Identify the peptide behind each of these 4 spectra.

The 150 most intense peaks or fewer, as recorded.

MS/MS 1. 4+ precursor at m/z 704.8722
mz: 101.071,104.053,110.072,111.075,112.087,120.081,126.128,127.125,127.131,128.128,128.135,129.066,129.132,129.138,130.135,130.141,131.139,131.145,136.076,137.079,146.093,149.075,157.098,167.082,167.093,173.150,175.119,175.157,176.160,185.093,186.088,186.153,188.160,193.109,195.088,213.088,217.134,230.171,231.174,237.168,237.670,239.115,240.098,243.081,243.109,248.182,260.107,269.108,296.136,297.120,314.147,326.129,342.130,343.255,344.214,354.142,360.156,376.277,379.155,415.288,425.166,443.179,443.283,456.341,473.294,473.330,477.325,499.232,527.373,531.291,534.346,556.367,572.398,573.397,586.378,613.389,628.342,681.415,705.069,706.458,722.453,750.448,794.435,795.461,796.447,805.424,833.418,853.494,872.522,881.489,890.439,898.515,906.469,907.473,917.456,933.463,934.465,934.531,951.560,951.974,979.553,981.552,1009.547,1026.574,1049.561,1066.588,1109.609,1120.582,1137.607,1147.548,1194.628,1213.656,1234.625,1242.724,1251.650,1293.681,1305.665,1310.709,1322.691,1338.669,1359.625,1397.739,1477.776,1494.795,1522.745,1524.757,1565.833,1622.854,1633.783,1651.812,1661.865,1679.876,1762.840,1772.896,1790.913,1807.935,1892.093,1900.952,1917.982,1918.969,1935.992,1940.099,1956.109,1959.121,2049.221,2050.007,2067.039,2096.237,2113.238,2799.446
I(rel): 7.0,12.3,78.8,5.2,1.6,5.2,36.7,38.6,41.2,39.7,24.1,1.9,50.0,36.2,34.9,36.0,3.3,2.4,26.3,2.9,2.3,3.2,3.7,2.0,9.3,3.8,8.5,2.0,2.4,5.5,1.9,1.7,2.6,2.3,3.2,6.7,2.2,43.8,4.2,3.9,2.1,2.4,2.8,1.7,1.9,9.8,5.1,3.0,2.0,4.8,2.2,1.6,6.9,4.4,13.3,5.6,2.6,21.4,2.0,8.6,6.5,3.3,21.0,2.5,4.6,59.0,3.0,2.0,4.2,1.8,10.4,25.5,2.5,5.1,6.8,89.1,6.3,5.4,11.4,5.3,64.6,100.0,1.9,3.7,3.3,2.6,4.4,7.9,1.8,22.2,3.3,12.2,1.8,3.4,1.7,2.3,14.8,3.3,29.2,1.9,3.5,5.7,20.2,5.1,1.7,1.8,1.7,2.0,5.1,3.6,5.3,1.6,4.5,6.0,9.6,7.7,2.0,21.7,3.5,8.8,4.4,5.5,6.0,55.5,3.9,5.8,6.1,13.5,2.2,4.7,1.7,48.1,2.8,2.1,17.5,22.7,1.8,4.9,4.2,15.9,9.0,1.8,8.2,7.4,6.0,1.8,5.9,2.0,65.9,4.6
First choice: [+229.1629]-NVLGHMQQGGAPSPFDRNFGTK[+229.1629] (confidence 0.99)
Precursor neutral mass: 2815.460 Da
Assigned peaks: y1 at 376.277, y2 at 477.325, y3 at 534.346, y4 at 681.415, y5 at 795.461, y6 at 951.560, y7 at 1066.588, y8 at 1213.656, y9 at 1310.709, y10 at 1397.739, y11 at 1494.795, y12 at 1565.833, y13 at 1622.854, y14 at 1679.876, y15 at 1807.935, y16 at 1935.992, y17 at 2067.039, b1 at 344.214, b2 at 443.283, b3 at 556.367, b4 at 613.389, b5 at 750.448, b6 at 881.489, b7 at 1009.547, b8 at 1137.607, b9 at 1194.628, b10 at 1251.650, b11 at 1322.691, b16++ at 933.463, y6-NH3 at 934.531, y7-NH3 at 1049.561, y9-NH3 at 1293.681, y11-NH3 at 1477.776, y14-H2O at 1661.865, y15-NH3 at 1790.913, y16-H2O at 1917.982, y16-NH3 at 1918.969, y17-NH3 at 2050.007, b8-NH3 at 1120.582, b10-NH3 at 1234.625, b11-NH3 at 1305.665, a2 at 415.288, a5 at 722.453, a6 at 853.494, a7 at 981.552, a8 at 1109.609, int(GA) at 129.066, int(PS-CO) at 157.098, int(PS-H2O) at 167.082, int(GH-CO) at 167.093, int(PS) at 185.093, int(QG) at 186.088, int(GH) at 195.088, int(QGG) at 243.109, int(MQ) at 260.107, int(HM) at 269.108, int(QQG) at 314.147, int(GHM) at 326.129, int(PFD) at 360.156, immonium Q at 101.071, immonium M at 104.053, immonium H at 110.072, immonium R-NH3 at 112.087, immonium F at 120.081, whole tag at 230.171, reporter ion at 126.128, reporter ion at 127.125, reporter ion at 127.131, reporter ion at 128.128, reporter ion at 128.135, reporter ion at 129.132, reporter ion at 129.138, reporter ion at 130.135, reporter ion at 130.141, reporter ion at 131.139, reporter ion at 131.145, immonium H iso1 at 111.075, whole tag iso1 at 231.174

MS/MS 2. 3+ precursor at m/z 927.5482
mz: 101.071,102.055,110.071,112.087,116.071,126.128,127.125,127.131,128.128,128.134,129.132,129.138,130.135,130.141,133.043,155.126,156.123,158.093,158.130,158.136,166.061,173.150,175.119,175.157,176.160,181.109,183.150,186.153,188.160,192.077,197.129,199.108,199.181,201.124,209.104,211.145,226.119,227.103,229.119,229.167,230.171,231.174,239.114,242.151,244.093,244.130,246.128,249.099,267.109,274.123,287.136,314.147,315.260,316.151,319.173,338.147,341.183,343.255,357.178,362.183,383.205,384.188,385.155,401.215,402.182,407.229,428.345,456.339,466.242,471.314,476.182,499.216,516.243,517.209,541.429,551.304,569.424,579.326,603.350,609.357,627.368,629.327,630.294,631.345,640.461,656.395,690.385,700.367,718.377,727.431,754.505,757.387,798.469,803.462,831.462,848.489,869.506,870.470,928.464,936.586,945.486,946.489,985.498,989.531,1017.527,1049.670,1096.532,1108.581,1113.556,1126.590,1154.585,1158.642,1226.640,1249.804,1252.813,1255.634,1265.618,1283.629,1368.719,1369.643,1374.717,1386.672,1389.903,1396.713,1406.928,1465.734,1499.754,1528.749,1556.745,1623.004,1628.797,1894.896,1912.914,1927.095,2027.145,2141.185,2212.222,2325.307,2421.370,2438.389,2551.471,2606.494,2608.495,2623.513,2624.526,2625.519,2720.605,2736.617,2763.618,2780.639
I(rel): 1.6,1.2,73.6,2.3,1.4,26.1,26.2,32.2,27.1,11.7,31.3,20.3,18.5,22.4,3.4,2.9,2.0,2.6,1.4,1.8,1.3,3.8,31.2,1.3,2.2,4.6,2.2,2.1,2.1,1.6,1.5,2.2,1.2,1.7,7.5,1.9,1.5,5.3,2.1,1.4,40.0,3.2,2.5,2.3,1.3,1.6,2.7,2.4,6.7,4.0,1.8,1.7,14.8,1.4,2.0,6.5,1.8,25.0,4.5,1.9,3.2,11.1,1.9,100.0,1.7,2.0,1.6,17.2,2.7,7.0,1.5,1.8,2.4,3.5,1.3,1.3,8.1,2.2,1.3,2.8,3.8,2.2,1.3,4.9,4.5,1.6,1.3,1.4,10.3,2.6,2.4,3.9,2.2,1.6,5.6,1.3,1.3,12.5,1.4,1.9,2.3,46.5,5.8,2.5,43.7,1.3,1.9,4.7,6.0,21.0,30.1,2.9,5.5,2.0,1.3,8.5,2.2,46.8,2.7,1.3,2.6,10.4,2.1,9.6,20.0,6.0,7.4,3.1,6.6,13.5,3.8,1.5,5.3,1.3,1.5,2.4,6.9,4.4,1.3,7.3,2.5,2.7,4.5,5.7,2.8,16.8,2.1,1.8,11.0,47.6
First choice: [+229.1629]-ILIANTGMDTDK[+229.1629]IK[+229.1629]IFGSR (confidence 0.99)
Precursor neutral mass: 2779.623 Da
Assigned peaks: y1 at 175.119, y3 at 319.173, y4 at 466.242, y5 at 579.326, y6 at 936.586, y7 at 1049.670, y8 at 1406.928, y10 at 1623.004, y14 at 2027.145, y15 at 2141.185, y16 at 2212.222, y17 at 2325.307, y18 at 2438.389, b1 at 343.255, b2 at 456.339, b3 at 569.424, b4 at 640.461, b5 at 754.505, b9 at 1158.642, b11 at 1374.717, y1-NH3 at 158.093, y8-NH3 at 1389.903, y18-NH3 at 2421.370, a1 at 315.260, a2 at 428.345, a3 at 541.429, parent at 2780.639, immonium R-NH3 at 112.087, whole tag at 230.171, reporter ion at 126.128, reporter ion at 127.125, reporter ion at 127.131, reporter ion at 128.128, reporter ion at 128.134, reporter ion at 129.132, reporter ion at 129.138, reporter ion at 130.135, reporter ion at 130.141, whole tag iso1 at 231.174

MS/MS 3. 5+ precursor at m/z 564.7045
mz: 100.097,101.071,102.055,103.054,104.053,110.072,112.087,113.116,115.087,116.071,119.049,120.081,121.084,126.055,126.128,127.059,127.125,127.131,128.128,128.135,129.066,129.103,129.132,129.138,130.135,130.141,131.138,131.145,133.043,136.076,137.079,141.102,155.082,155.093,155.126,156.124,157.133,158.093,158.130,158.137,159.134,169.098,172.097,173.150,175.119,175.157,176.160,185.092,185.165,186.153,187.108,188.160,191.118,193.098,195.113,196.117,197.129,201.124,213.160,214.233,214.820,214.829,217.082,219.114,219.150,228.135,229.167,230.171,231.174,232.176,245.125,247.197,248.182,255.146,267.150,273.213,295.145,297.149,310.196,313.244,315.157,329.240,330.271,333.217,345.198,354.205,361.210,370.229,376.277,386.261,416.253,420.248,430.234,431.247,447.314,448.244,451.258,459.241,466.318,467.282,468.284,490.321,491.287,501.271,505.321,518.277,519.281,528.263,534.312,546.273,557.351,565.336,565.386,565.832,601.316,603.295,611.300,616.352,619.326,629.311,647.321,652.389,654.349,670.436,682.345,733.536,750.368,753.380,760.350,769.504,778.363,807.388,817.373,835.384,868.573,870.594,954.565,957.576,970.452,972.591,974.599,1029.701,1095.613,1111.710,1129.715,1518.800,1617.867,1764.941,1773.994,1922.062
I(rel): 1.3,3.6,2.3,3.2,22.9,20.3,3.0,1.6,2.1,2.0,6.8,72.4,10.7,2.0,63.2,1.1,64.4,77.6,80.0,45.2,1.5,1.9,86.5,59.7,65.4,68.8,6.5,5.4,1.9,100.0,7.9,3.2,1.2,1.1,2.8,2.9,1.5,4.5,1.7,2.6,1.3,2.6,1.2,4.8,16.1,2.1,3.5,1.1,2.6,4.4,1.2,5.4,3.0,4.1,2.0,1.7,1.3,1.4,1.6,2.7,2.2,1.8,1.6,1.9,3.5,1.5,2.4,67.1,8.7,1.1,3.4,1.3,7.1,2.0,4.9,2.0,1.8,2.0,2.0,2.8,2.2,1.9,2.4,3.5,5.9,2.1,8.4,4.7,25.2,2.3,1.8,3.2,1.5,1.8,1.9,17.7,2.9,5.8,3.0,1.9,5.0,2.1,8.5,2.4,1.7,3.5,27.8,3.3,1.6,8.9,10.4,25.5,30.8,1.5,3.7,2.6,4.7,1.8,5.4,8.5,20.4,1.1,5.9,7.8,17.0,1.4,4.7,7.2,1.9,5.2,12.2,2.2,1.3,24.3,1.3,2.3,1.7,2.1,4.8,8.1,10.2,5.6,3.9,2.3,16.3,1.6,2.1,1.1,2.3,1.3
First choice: [+229.1629]-MSAYAFFVQTC[+57.0215]REEHK[+229.1629]K[+229.1629] (confidence 0.90)
Precursor neutral mass: 2818.486 Da
Assigned peaks: y1 at 376.277, y2 at 733.536, y3 at 870.594, b1 at 361.210, b2 at 448.244, b3 at 519.281, b4 at 682.345, b5 at 753.380, b2-H2O at 430.234, b3-H2O at 501.271, a1 at 333.217, a2 at 420.248, a3 at 491.287, a4 at 654.349, int(AF-CO) at 191.118, int(AF) at 219.114, int(VQ) at 228.135, int(FF-CO) at 267.150, int(FF) at 295.145, immonium Q at 101.071, immonium E at 102.055, immonium M at 104.053, immonium H at 110.072, immonium R-NH3 at 112.087, immonium F at 120.081, immonium C(cam) at 133.043, immonium Y at 136.076, whole tag at 230.171, reporter ion at 126.128, reporter ion at 127.125, reporter ion at 127.131, reporter ion at 128.128, reporter ion at 128.135, reporter ion at 129.132, reporter ion at 129.138, reporter ion at 130.135, reporter ion at 130.141, reporter ion at 131.138, reporter ion at 131.145, immonium F iso1 at 121.084, immonium Y iso1 at 137.079, whole tag iso1 at 231.174, whole tag iso2 at 232.176

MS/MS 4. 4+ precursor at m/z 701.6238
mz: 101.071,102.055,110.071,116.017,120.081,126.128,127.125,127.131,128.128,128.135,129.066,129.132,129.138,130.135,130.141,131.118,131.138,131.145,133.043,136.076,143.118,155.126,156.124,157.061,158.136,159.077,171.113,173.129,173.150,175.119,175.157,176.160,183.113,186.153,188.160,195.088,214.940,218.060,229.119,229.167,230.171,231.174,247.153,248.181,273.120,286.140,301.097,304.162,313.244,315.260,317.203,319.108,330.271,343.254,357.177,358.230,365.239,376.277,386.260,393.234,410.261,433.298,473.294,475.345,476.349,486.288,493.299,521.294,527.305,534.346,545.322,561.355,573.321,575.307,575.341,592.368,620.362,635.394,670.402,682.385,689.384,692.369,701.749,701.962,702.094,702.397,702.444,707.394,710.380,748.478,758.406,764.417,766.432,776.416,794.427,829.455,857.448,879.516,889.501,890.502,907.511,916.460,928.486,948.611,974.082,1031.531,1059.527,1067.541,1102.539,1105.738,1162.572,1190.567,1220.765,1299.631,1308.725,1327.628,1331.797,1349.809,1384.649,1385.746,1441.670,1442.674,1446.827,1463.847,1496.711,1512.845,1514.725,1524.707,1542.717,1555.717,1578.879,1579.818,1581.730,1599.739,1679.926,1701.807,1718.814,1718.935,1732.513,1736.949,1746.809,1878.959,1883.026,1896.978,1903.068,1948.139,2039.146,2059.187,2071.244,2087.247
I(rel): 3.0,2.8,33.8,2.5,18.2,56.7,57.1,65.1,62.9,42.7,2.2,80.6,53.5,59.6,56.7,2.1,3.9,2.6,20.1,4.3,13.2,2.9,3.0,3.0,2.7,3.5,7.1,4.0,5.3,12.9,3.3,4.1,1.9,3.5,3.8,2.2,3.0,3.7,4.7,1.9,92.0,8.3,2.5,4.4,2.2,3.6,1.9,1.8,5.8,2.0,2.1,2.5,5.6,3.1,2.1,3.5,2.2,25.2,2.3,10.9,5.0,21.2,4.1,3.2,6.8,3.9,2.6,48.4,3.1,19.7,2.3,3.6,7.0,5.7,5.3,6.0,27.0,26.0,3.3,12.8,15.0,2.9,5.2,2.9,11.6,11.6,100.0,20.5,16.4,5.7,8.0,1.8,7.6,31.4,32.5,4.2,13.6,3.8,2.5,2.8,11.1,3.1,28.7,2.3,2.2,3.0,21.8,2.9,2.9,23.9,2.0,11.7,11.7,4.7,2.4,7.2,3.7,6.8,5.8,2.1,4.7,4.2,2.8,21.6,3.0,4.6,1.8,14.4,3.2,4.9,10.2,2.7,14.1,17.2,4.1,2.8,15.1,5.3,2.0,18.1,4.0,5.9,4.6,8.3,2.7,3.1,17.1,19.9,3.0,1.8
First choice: [+229.1629]-YQVSSLC[+57.0215]GTDNEDK[+229.1629]ITTGK[+229.1629] (confidence 0.99)
Precursor neutral mass: 2802.466 Da
Assigned peaks: y1 at 376.277, y2 at 433.298, y3 at 534.346, y4 at 635.394, y5 at 748.478, y6 at 1105.738, y7 at 1220.765, y8 at 1349.809, y9 at 1463.847, y10 at 1578.879, y11 at 1679.926, y12 at 1736.949, y13 at 1896.978, b1 at 393.234, b2 at 521.294, b3 at 620.362, b4 at 707.394, b5 at 794.427, b6 at 907.511, b7 at 1067.541, y8-H2O at 1331.797, y9-NH3 at 1446.827, y12-H2O at 1718.935, y13-H2O at 1878.959, b4-H2O at 689.384, b5-H2O at 776.416, b6-H2O at 889.501, a1 at 365.239, a2 at 493.299, a3 at 592.368, a5 at 766.432, a6 at 879.516, int(GT) at 159.077, int(C[+57.0215]G) at 218.060, int(C[+57.0215]GT-H2O) at 301.097, int(C[+57.0215]GT) at 319.108, int(DK[+229.1629]) at 473.294, immonium Q at 101.071, immonium E at 102.055, immonium C(cam) at 133.043, immonium Y at 136.076, whole tag at 230.171, reporter ion at 126.128, reporter ion at 127.125, reporter ion at 127.131, reporter ion at 128.128, reporter ion at 128.135, reporter ion at 129.132, reporter ion at 129.138, reporter ion at 130.135, reporter ion at 130.141, reporter ion at 131.138, reporter ion at 131.145, whole tag iso1 at 231.174, b6-H2O iso1 at 890.502

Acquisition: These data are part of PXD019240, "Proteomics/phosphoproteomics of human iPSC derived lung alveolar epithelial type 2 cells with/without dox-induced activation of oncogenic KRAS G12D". Organism(s): Homo sapiens. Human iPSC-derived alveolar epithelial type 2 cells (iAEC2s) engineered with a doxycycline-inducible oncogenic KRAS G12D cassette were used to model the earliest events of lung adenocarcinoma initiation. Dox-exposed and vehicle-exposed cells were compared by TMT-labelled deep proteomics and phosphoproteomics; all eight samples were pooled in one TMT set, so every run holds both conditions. The protease used was trypsin. The experiment used Q Exactive HF-X as its mass spectrometer. Peaks come from MaxQuant's processed lists, in which most multiply charged fragments are given as 1+.